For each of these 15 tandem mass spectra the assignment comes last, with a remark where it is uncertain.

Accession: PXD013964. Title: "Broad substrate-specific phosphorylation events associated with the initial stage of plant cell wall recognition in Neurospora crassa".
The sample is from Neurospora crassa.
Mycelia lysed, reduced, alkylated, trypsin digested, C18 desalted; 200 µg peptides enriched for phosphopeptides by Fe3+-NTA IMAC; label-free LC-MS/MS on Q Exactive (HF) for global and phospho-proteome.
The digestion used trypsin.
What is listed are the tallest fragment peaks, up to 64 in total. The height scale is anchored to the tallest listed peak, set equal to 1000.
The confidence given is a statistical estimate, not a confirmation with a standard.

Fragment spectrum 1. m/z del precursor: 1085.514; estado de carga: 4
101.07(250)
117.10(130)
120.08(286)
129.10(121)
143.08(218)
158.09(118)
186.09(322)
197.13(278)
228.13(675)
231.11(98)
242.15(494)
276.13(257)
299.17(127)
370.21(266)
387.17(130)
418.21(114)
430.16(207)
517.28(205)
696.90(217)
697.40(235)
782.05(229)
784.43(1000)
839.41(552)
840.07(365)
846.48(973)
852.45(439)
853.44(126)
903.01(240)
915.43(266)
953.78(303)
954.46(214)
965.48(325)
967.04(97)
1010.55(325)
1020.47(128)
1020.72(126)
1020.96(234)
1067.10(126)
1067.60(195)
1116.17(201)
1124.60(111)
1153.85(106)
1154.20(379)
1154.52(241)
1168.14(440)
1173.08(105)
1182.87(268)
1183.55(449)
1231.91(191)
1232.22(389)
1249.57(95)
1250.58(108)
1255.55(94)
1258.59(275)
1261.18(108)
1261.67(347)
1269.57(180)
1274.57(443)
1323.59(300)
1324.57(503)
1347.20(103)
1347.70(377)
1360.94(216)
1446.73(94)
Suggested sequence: AAVQFGAFSLNEEDDIDGDREEPETRPQPPQDSPVTQPR via the M+1 peak (moderate); else AAVQFGAFSLN(deam)EEDDIDGDREEPETRPQPPQDSPVTQPR (very weak)
From protein: RNA polymerase II degradation factor 1 (NCU07282, Q7S985)
What each peak is for the leading candidate:
697.40: y6
784.43: y7 +S
1446.73: y13
852.45: y15 2+ +TR
965.48: y17 2+ +PE
782.05: y20 3+ +REE
1258.59: y22 2+ +GD
839.41: y22 3+
915.43: y24 3+ +ID
953.78: y25 3+ +D
1116.17: y29 3+
1153.85: y30 3+ +L
1182.87: y31 3+ +S
1231.91: y32 3+ +F
1274.57: y34 3+ +GA
1323.59: y35 3+ +F
143.08: b2 +AA
242.15: b3 +V
370.21: b4 +Q
517.28: b5 +F
158.09: y1-NH3
276.13: FGA internal
299.17: AVQ internal
101.07: imm(Q)
120.08: imm(F)

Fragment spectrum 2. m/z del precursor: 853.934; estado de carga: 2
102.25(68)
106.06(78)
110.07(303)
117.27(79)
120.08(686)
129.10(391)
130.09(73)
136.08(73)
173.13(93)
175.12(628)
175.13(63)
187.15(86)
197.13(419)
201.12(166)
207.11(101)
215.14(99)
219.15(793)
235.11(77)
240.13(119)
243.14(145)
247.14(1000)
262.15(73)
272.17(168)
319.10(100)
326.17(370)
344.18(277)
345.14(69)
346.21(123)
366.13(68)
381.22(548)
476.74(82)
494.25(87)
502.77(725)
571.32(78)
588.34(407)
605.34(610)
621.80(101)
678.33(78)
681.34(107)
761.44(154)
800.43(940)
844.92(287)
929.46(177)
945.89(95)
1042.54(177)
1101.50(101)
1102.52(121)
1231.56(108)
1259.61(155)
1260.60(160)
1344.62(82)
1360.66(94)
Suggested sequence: VFVTGC(cam)LEPDTSKPR via the M+1 peak (very strong)
Mods: carbamidomethylation on C6
Matched intensity: 52%
From protein: Alpha-1,2-mannosyltransferase Kre5 (NCU05680, Q7SAY4)
What each peak is:
175.12: y1 +R
272.17: y2 +P
588.34: y5 +TSK
800.43: y7 +PD
929.46: y8 +E
1042.54: y9 +L
1259.61: y11 +GC(cam)
1360.66: y12 +T
247.14: b2 +VF
346.21: b3 +V
571.32: y5-NH3
621.80: y11-NH3 2+
219.15: a2
844.92: precursor-NH3 2+
173.13: VT-CO internal
201.12: VT internal
215.14: LE-CO internal
243.14: LE internal
120.08: imm(F)

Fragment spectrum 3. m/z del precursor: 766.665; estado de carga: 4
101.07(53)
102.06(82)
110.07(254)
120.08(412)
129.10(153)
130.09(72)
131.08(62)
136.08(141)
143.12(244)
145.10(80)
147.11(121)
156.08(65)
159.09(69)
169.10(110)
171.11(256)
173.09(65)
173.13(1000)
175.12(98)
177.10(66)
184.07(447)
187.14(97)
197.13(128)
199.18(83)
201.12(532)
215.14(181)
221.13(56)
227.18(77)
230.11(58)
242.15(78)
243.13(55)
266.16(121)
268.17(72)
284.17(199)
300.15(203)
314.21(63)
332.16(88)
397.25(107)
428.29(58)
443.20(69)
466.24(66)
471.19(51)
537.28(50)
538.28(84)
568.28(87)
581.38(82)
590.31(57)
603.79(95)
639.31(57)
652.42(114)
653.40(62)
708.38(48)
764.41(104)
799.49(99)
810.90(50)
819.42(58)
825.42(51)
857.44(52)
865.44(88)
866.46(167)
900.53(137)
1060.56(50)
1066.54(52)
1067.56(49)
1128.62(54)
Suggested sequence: SILTAGFNC(cam)VLHVHAAIEEVTFAALLHK via the M+2 peak (strong); else SILTAGFN(deam)C(cam)VLHVHAAIEEVTFAALLHK via the M+1 peak (very weak)
Mods: carbamidomethylation on C9
Matched intensity: 53%
From protein: Elongation factor 1-alpha (NCU04790, V5IKU8)
What each peak is for the leading candidate:
147.11: y1 +K
284.17: y2 +H
581.38: y5 +ALL
652.42: y6 +A
799.49: y7 +F
900.53: y8 +T
201.12: b2 +SI
314.21: b3 +L
129.10: y1-H2O
130.09: y1-NH3
266.16: y2-H2O
173.13: a2
145.10: TA-CO internal
173.09: TA internal
187.14: LT-CO internal
197.13: LT-H2O internal
199.18: IL-CO internal
215.14: LT internal
227.18: IL internal
230.11: TAG internal
243.13: IE internal
102.06: imm(E)
110.07: imm(H)
120.08: imm(F)

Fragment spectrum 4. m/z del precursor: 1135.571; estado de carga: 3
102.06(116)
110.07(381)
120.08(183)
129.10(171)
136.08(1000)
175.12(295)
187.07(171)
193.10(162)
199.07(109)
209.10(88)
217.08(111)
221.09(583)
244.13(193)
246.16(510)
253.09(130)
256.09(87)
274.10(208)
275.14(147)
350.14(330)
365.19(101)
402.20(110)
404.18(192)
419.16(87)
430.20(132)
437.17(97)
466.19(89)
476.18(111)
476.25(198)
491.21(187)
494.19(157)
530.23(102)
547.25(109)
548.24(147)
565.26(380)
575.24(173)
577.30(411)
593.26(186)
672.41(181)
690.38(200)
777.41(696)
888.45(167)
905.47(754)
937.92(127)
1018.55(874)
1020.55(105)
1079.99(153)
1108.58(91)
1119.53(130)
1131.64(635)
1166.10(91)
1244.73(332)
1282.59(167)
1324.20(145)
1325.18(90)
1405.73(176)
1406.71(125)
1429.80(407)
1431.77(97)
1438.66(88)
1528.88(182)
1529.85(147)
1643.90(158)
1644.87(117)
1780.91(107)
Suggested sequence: YGESGVYGFLNHLNAHDVGQLLLQSITTEAR via the M+2 peak (very strong)
Mods: none
Matched intensity: 80%
From protein: Rds1 (NCU05143, Q1K598)
What each peak is:
175.12: y1 +R
246.16: y2 +A
476.25: y4 +TE
577.30: y5 +T
690.38: y6 +I
777.41: y7 +S
905.47: y8 +Q
1018.55: y9 +L
1131.64: y10 +L
1244.73: y11 +L
1429.80: y13 +GQ
1528.88: y14 +V
1643.90: y15 +D
1324.20: y24 2+
1405.73: y25 2+ +Y
221.09: b2 +YG
350.14: b3 +E
437.17: b4 +S
494.19: b5 +G
593.26: b6 +V
937.92: b17 2+
1079.99: b20 2+ +VGQ
888.45: y8-NH3
419.16: b4-H2O
476.18: b5-H2O
575.24: b6-H2O
193.10: a2
466.19: a5
565.26: a6
187.07: GE internal
199.07: ES-H2O internal
209.10: AH internal
217.08: ES internal
244.13: SGV internal
253.09: HD internal
256.09: GES-H2O internal
274.10: GES internal
365.19: LNH internal
102.06: imm(E)
110.07: imm(H)
120.08: imm(F)
136.08: imm(Y)

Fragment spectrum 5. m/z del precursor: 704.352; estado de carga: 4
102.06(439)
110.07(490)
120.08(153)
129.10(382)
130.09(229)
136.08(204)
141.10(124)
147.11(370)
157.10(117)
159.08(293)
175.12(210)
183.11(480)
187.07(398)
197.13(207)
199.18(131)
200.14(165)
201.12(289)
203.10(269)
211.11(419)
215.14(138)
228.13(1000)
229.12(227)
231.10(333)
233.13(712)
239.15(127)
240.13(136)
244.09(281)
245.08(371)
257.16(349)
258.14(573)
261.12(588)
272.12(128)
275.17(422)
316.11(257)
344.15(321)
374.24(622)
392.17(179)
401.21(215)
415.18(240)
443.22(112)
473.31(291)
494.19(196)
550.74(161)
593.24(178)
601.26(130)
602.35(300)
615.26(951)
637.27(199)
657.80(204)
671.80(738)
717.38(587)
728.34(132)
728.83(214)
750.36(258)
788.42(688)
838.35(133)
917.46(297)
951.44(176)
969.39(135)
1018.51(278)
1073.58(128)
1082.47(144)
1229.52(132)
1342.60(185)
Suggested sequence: INPYMSNPC(cam)HIELILTEADEVVQK via the M+1 peak (strong)
Mods: carbamidomethylation on C9
Matched intensity: 49%
From protein: Large ribosomal subunit protein uL22 (rpl-17, Q9HE25)
What each peak is:
147.11: y1 +K
275.17: y2 +Q
374.24: y3 +V
473.31: y4 +V
602.35: y5 +E
717.38: y6 +D
788.42: y7 +A
917.46: y8 +E
1018.51: y9 +T
228.13: b2 +IN
129.10: y1-H2O
130.09: y1-NH3
257.16: y2-H2O
258.14: y2-NH3
211.11: b2-NH3
200.14: a2
316.11: EAD internal
344.15: DEV internal
392.17: PYM internal
415.18: ADEV internal
593.24: PYMSN internal
750.36: PC(cam)HIEL internal
102.06: imm(E)
110.07: imm(H)
136.08: imm(Y)

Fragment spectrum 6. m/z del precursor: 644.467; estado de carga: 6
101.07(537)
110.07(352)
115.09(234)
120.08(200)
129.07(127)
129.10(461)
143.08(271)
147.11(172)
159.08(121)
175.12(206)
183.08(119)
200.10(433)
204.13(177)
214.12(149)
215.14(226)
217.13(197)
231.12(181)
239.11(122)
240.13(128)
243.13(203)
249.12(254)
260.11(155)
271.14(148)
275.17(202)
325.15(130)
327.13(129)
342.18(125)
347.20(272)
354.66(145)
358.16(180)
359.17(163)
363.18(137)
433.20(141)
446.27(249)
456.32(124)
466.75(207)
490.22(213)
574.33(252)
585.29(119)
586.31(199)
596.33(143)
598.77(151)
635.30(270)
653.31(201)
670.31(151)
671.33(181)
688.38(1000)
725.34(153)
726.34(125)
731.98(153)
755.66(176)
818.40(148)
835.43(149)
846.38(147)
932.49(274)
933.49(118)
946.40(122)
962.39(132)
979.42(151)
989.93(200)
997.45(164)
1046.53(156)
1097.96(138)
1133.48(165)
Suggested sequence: IEDLNASAQAAAAQQLASQ(deam)SAEHDHAGHTHEHEEAGK via the M+1 peak (moderate); else IEDLNASAQAAAAQQLASQSAEHDHAGHTHEHEEAGK via the M+2 peak (very weak)
From protein: Nascent polypeptide-associated complex subunit alpha (npc-1, Q7SI17)
What each peak is for the leading candidate:
147.11: y1 +K
204.13: y2 +G
275.17: y3 +A
670.31: y6 +HEE
846.38: y15 2+
946.40: y17 2+ +AE
989.93: y18 2+ +S
1097.96: y20 2+ +SQ(deam)
1133.48: y21 2+ +A
243.13: b2 +IE
358.16: b3 +D
585.29: b5 +LN
129.10: y1-H2O
725.34: b7-H2O
726.34: b7-NH3
215.14: a2
214.12: AAA internal
271.14: AQA internal
342.18: AQAA internal
433.20: GHTH internal
101.07: imm(Q)
110.07: imm(H)

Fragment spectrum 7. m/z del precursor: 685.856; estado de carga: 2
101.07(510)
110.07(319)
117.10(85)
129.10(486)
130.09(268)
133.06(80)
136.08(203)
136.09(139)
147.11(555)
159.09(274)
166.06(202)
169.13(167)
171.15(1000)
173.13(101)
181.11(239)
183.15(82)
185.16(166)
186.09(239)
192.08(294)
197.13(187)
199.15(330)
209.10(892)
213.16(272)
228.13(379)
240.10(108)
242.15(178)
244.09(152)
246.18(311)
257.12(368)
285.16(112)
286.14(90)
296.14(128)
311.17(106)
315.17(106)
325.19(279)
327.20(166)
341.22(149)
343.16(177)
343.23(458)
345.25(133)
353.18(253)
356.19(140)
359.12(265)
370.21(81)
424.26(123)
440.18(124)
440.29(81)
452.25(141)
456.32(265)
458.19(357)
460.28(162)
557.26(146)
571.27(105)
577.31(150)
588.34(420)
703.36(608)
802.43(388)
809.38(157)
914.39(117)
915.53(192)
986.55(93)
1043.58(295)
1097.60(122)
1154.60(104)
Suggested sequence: AHSSM(ox)VGIDLPVK via the M+1 peak (very strong)
Mods: oxidation on M5
Matched intensity: 26%
From protein: Phosphoglycerate kinase (pgk-1, P38667)
What each peak is:
147.11: y1 +K
246.18: y2 +V
343.23: y3 +P
456.32: y4 +L
209.10: b2 +AH
296.14: b3 +S
129.10: y1-H2O
130.09: y1-NH3
181.11: a2
286.14: GID internal
110.07: imm(H)

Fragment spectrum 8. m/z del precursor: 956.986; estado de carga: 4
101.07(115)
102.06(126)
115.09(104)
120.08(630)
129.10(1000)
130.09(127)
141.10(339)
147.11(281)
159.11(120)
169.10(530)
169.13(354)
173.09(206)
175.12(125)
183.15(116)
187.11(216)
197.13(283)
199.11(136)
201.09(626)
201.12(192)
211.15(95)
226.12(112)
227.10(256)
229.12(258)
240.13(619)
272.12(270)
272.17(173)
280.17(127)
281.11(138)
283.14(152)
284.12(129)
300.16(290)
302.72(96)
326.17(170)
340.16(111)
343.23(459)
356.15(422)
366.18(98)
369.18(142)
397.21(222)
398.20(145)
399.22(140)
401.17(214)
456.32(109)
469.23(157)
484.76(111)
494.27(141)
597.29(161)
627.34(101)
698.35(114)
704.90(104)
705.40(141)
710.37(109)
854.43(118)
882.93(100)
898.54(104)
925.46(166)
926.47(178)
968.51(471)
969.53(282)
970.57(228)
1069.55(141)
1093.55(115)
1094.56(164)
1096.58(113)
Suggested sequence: unidentified

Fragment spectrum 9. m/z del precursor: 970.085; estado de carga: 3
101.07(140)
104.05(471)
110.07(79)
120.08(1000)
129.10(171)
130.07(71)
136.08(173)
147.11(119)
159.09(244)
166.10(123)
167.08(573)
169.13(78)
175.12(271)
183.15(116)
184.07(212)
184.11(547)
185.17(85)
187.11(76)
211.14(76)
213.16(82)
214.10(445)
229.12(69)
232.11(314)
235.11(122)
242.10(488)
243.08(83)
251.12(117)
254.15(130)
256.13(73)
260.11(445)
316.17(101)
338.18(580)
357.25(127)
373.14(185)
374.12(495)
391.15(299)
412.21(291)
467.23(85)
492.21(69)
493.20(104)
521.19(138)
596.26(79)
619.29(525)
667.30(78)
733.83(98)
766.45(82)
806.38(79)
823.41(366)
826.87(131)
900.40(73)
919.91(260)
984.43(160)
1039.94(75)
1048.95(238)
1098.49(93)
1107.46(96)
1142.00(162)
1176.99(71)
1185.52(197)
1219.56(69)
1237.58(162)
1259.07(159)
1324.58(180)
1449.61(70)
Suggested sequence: QMMFSSVEEWWNDLGEDAREEYR via the M+1 peak (very strong)
Mods: none
Matched intensity: 71%
From protein: NIMA-interacting protein TinC (NCU03125, Q7SFX0)
What each peak is:
175.12: y1 +R
338.18: y2 +Y
467.23: y3 +E
596.26: y4 +E
823.41: y6 +AR
412.21: y6 2+
1237.58: y10
619.29: y10 2+
733.83: y12 2+ +ND
826.87: y13 2+ +W
919.91: y14 2+ +W
984.43: y15 2+ +E
1048.95: y16 2+ +E
1098.49: y17 2+ +V
1142.00: y18 2+ +S
1185.52: y19 2+ +S
1259.07: y20 2+ +F
1324.58: y21 2+ +M
260.11: b2 +QM
391.15: b3 +M
806.38: y6-NH3
1107.46: y9-NH3
1219.56: y10-H2O
1449.61: y12-NH3
1039.94: y16-H2O 2+
1176.99: y19-NH3 2+
242.10: b2-H2O
243.08: b2-NH3
373.14: b3-H2O
374.12: b3-NH3
521.19: b4-NH3
101.07: a1
232.11: a2
187.11: SV internal
229.12: VE internal
235.11: FS internal
104.05: imm(M)
120.08: imm(F)
136.08: imm(Y)
159.09: imm(W)

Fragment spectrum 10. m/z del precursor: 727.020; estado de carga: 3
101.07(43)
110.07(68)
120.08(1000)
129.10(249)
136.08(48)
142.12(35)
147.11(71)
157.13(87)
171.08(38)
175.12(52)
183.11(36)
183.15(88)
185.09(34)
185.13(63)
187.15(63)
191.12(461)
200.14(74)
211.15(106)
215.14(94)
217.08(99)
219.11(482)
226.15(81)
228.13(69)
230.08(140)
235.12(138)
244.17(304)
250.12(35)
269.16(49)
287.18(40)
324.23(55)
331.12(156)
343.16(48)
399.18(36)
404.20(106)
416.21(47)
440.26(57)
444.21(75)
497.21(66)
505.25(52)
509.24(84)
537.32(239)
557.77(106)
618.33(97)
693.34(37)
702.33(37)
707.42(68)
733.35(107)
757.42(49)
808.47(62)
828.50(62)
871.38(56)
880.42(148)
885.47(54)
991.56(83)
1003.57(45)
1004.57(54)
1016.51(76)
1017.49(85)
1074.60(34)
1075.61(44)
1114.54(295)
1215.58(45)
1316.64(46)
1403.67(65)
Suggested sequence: FAITDNLSTTPHFDLTC(cam)PK via the M+1 peak (moderate); else FAITDN(deam)LSTTPHFDLTC(cam)PK (very weak)
From protein: GPI-anchored cell wall beta-1,3-endoglucanase EglC (NCU09175, Q7S340)
What each peak is for the leading candidate:
147.11: y1 +K
244.17: y2 +P
404.20: y3 +C(cam)
505.25: y4 +T
618.33: y5 +L
733.35: y6 +D
880.42: y7 +F
1017.49: y8 +H
509.24: y8 2+
1114.54: y9 +P
557.77: y9 2+
1215.58: y10 +T
1316.64: y11 +T
1403.67: y12 +S
702.33: y12 2+
219.11: b2 +FA
129.10: y1-H2O
226.15: y2-H2O
191.12: a2
157.13: AI-CO internal
185.13: AI internal
187.15: IT-CO internal
200.14: NL-CO internal
215.14: IT internal
217.08: TD internal
228.13: NL internal
230.08: DN internal
235.12: PH internal
331.12: TDN internal
343.16: DNL internal
416.21: NLST internal
444.21: ITDN internal
497.21: PHFD internal
110.07: imm(H)
120.08: imm(F)

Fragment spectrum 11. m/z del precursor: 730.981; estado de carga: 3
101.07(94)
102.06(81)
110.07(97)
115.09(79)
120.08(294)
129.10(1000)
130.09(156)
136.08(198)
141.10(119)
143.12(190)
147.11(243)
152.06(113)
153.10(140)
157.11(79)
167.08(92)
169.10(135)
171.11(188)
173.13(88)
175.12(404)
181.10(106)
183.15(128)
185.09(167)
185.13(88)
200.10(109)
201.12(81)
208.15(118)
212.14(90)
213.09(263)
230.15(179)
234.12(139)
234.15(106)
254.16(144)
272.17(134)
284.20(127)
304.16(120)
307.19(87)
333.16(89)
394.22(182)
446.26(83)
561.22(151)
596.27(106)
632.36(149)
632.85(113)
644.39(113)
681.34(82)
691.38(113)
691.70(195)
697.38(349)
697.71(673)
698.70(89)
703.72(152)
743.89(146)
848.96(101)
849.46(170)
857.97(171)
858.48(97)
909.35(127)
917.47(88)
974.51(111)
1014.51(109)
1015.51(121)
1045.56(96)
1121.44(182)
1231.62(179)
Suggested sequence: AVLAQYLPDPDDS(ph)EYEER via the M+1 peak (strong)
Mods: phosphorylation on S13
Matched intensity: 21%
From protein: Ima1 N-terminal domain-containing protein (NCU03345, Q1K524)
What each peak is:
175.12: y1 +R
304.16: y2 +E
596.27: y4 +YE
171.11: b2 +AV
284.20: b3 +L
157.11: y1-H2O
909.35: y7-H3PO4
1121.44: y9-H3PO4
561.22: y9-H3PO4 2+
153.10: b2-H2O
143.12: a2
101.07: imm(Q)
102.06: imm(E)
136.08: imm(Y)

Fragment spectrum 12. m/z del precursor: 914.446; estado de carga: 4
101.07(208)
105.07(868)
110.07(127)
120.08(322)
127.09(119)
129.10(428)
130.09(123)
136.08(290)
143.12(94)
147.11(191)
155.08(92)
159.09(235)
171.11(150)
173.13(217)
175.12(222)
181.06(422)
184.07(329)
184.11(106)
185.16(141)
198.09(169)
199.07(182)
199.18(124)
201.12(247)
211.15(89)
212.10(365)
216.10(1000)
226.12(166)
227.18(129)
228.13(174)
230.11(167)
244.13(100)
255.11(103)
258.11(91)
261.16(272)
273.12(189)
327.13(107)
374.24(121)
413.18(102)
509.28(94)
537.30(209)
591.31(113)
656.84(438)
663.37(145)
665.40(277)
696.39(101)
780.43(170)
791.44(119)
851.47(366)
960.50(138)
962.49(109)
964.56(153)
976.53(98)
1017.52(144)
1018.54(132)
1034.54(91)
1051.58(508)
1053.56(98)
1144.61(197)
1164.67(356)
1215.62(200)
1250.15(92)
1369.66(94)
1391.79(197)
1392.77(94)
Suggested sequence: SQGGTGSQQTSSHTQTQESSSGLGGLLSIADKYLNK via the M+2 peak (weak); else SQGGTGSQ(deam)QTSSHTQTQESSSGLGGLLSIADKYLNK via the M+1 peak (very weak); else SQGGTGSQQTSSHTQ(deam)TQESSSGLGGLLSIADKYLNK via the M+1 peak (very weak); else SQGGTGSQQ(deam)TSSHTQTQESSSGLGGLLSIADKYLNK via the M+1 peak (very weak)
What each peak is for the leading candidate:
147.11: y1 +K
261.16: y2 +N
374.24: y3 +L
537.30: y4 +Y
665.40: y5 +K
780.43: y6 +D
851.47: y7 +A
964.56: y8 +I
1051.58: y9 +S
1164.67: y10 +L
1391.79: y13 +GGL
696.39: y13 2+
976.53: y19 2+
216.10: b2 +SQ
273.12: b3 +G
129.10: y1-H2O
130.09: y1-NH3
244.13: y2-NH3
1034.54: y9-NH3
198.09: b2-H2O
199.07: b2-NH3
255.11: b3-H2O
413.18: b5-H2O
143.12: GL-CO internal
171.11: GL internal
173.13: LS-CO internal
199.18: LL-CO internal
201.12: LS internal
212.10: QT-H2O internal
227.18: LL internal
228.13: LN internal
230.11: QT internal
258.11: QE internal
101.07: imm(Q)
110.07: imm(H)
136.08: imm(Y)

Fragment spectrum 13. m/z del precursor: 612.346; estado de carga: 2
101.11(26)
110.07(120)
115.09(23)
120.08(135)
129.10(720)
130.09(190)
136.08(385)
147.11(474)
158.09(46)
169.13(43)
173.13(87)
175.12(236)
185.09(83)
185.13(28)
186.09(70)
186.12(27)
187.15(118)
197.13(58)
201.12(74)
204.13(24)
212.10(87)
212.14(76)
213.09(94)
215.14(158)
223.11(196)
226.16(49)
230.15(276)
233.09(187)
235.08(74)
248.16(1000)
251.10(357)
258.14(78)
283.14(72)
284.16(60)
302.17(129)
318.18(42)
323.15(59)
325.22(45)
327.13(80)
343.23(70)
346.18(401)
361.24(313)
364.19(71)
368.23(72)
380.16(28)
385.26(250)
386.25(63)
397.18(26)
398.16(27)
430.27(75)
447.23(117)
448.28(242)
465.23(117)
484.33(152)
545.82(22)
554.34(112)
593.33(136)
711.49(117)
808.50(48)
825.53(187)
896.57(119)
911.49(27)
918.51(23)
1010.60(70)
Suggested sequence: DPNANVKVPLR via the M+1 peak (very strong)
Mods: none
Matched intensity: 19%
From protein: Spermidine synthase (spe-3, Q9Y8H7)
What each peak is:
175.12: y1 +R
385.26: y3 +PL
484.33: y4 +V
711.49: y6 +VK
825.53: y7 +N
896.57: y8 +A
554.34: y10 2+ +PN
213.09: b2 +DP
327.13: b3 +N
398.16: b4 +A
158.09: y1-NH3
368.23: y3-NH3
808.50: y7-NH3
545.82: y10-NH3 2+
380.16: b4-H2O
185.09: a2
101.11: imm(K)

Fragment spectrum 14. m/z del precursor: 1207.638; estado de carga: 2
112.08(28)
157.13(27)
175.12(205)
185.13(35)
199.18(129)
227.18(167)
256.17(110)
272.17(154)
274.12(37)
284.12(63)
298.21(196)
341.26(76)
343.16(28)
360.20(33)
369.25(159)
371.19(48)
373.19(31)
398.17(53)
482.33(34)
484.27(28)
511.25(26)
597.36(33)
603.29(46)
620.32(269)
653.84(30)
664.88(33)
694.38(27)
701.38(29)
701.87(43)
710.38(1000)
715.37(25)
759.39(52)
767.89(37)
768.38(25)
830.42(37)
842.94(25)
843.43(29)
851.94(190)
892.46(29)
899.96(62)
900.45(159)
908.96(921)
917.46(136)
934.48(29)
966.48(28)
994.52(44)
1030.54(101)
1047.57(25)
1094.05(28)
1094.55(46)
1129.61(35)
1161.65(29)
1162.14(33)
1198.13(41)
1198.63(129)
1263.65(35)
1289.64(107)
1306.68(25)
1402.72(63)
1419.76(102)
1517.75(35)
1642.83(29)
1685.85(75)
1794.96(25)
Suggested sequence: IIAAIDNPADIC(cam)VISARPYGQR via the M+1 peak (very strong)
Mods: carbamidomethylation on C12
Matched intensity: 91%
From protein: Small ribosomal subunit protein uS11 (rps-0, Q01291)
What each peak is:
175.12: y1 +R
360.20: y3 +GQ
620.32: y5 +PY
934.48: y8 +SAR
1047.57: y9 +I
1306.68: y11 +C(cam)V
653.84: y11 2+
1419.76: y12 +I
710.38: y12 2+
767.89: y13 2+ +D
851.94: y15 2+ +PA
908.96: y16 2+ +N
966.48: y17 2+ +D
1094.05: y20 2+ +AAI
227.18: b2 +II
298.21: b3 +A
369.25: b4 +A
482.33: b5 +I
597.36: b6 +D
994.52: b10
603.29: y5-NH3
759.39: y6-NH3
830.42: y7-NH3
917.46: y8-NH3
1030.54: y9-NH3
1129.61: y10-NH3
1289.64: y11-NH3
1402.72: y12-NH3
701.38: y12-H2O 2+
701.87: y12-NH3 2+
1517.75: y13-NH3
1685.85: y15-NH3
842.94: y15-H2O 2+
843.43: y15-NH3 2+
899.96: y16-H2O 2+
900.45: y16-NH3 2+
694.38: b7-NH3
199.18: a2
341.26: a4
1198.13: precursor-H2O 2+
1198.63: precursor-NH3 2+
185.13: IA internal
256.17: IAA internal
274.12: IC(cam) internal
284.12: PAD internal
343.16: IDN internal
371.19: AAID internal
373.19: IC(cam)V internal
398.17: DNPA internal
1094.55: y20 2+ isotope

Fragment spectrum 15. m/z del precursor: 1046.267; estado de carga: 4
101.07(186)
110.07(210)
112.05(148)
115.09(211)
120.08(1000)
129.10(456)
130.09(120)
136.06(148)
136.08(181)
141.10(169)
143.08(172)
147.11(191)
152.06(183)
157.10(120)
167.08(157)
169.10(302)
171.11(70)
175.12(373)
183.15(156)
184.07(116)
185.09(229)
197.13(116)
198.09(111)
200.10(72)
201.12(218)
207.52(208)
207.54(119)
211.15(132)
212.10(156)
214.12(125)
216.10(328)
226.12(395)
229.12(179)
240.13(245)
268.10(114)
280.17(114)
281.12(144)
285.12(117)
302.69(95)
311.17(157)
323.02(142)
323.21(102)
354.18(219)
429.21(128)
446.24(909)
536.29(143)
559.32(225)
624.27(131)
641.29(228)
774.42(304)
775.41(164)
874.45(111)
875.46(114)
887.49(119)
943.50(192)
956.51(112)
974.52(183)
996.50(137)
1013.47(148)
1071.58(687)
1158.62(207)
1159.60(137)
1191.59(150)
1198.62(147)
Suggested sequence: SQS(ph)QEVPPKSEPIFYDRLPISVAASSQSPSLSQLPSSR via the M+2 peak (weak); else S(ph)QSQEVPPKSEPIFYDRLPISVAASSQSPSLSQLPSSR via the M+2 peak (very weak); else SQSQEVPPKS(ph)EPIFYDRLPISVAASSQSPSLSQLPSSR via the M+2 peak (very weak)
What each peak is for the leading candidate:
175.12: y1 +R
446.24: y4 +PSS
559.32: y5 +L
280.17: y5 2+
774.42: y7 +SQ
887.49: y8 +L
974.52: y9 +S
1071.58: y10 +P
536.29: y10 2+
1158.62: y11 +S
216.10: b2 +SQ
429.21: y4-NH3
956.51: y9-H2O
198.09: b2-H2O
285.12: b3-H3PO4
641.29: b6-H3PO4
115.09: AA-CO internal
143.08: AA internal
157.10: SP-CO internal
167.08: SP-H2O internal
171.11: VA internal
183.15: PI-CO internal
185.09: SP internal
197.13: VP internal
201.12: IS internal
211.15: PI internal
229.12: EV internal
323.21: PPK internal
101.07: imm(Q)
120.08: imm(F)
136.08: imm(Y)